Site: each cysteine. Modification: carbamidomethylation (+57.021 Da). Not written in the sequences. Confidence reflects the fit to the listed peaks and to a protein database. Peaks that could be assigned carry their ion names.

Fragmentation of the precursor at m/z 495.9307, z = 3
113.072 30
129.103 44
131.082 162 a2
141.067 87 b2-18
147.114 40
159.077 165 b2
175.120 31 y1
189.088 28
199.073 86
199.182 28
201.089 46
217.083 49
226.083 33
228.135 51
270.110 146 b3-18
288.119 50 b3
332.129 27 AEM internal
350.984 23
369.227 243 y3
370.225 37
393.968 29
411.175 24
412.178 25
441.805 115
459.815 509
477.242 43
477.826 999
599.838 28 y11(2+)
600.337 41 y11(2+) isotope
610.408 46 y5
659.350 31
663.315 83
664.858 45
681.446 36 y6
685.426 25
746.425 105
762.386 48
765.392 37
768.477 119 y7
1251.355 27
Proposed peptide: ASEAEMVSAIKPPR, 0.99
Modifications: none
Elemental formula: C63H108N18O21S
Monoisotopic mass: 1484.7657 Da
Precursor error: +3.1 ppm
Share of listed intensity explained: 31%
From protein: B-cell lymphoma 6 protein (BCL6, P41182)
Protein positions: 127-140
Taxon: Homo sapiens

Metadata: Sample species: Homo sapiens. Protease: trypsin. The peptide ions were fragmented by HCD.